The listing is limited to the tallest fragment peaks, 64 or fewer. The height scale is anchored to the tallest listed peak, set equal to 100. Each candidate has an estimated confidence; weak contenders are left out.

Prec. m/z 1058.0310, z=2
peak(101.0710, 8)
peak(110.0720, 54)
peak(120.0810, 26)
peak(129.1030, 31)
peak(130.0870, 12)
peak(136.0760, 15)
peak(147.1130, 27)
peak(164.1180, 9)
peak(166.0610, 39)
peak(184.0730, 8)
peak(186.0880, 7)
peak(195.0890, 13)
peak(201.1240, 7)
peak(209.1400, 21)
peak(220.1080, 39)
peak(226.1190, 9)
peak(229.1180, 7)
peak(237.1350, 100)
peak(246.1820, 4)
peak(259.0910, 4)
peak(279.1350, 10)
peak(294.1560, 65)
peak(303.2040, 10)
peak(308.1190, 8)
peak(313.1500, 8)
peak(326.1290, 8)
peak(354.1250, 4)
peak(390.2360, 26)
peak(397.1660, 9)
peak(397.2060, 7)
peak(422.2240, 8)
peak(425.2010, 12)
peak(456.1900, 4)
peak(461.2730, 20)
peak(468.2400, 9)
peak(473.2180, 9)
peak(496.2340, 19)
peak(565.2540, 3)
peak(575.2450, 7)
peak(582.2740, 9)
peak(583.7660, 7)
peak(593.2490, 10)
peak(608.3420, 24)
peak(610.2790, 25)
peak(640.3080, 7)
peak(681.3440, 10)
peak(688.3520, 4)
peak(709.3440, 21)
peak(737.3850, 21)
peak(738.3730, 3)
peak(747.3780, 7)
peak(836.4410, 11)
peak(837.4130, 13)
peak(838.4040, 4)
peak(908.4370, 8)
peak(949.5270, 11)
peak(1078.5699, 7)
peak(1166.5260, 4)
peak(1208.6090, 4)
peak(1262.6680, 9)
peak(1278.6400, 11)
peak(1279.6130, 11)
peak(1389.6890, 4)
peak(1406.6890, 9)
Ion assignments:
147.1130  y1+
246.1820  y2+
303.2040  y3+
390.2360  y4+
461.2730  y5+
608.3420  y6+
737.3850  y7+
836.4410  y8+
949.5270  y9+
1078.5699  y10+
237.1350  b2+
294.1560  b3+
425.2010  b4+
496.2340  b5+
610.2790  b6+
709.3440  b7+
837.4130  b8+
908.4370  b9+
1166.5260  b11+
583.7660  b11++
1279.6130  b12+
640.3080  b12++
129.1030  y1-H2O+
130.0870  y1-NH3+
1389.6890  y13-NH3+
593.2490  b6-NH3+
575.2450  b11-NH3++
209.1400  a2+
468.2400  a5+
186.0880  internal-AN
195.0890  internal-HG
201.1240  internal-VE-CO
229.1180  internal-VE
259.0910  internal-EE
326.1290  internal-HGM
397.1660  internal-HGMA
101.0710  imm. Q
110.0720  imm. H
120.0810  imm. F
Best match: VHGMANVQAEELVEFASGVK 99%
Modifications: none | Elemental formula: C92H147N25O30S | Error: +0.4 ppm | Intensity explained: 74% | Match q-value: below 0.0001 | Neutral mass: 2114.047 Da | Residues the ladder does not order: V1-H2

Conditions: Sample organism: Neurospora crassa. Sample details: strain: FGSC 2489; genotype: wild type; medium: Vogel's salts, pre-grown on 2% sucrose; treatment: D-galacturonic acid + L-rhamnose; dose: 1 mM each; time: 2 minute. Enzyme used for proteolysis: trypsin. The peptides were measured on Q Exactive.